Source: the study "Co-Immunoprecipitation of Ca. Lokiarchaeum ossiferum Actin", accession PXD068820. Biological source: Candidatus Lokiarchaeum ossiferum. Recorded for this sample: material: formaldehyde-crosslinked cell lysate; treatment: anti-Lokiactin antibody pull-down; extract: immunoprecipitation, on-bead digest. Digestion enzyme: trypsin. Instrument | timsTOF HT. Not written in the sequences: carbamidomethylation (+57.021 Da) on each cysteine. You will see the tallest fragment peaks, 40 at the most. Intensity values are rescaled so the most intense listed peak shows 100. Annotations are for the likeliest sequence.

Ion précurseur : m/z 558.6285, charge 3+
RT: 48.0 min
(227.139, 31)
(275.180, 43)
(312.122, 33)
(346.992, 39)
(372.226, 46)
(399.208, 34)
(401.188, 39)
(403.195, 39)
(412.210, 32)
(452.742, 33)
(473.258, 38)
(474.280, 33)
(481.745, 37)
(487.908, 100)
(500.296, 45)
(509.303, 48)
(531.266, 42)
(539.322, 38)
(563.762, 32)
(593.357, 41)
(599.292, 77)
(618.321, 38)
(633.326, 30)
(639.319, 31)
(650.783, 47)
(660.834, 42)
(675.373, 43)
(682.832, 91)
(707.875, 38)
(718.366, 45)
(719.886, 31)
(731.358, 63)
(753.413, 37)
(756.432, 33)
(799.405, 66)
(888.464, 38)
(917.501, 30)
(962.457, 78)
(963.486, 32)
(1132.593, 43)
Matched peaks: 399.208: y(3)+; 481.745: y(8)++; 487.908: y(13)+++; 531.266: y(9)++; 599.292: y(5)+; 682.832: y(12)++; 731.358: y(13)++; 799.405: y(7)+; 962.457: y(8)+; 1132.593: y(10)+
Peptide: IVPMTAVYSIAEHSR
Certainty: 0.99
Other contenders: none
Mods: none | Calculated mass: 1672.8607 Da | Precursor error: +1.8 ppm | Share of listed intensity explained: 36% | Protein match: Alanine--tRNA ligase (alaS, A0ABY6HW81) | Organism: Candidatus Lokiarchaeum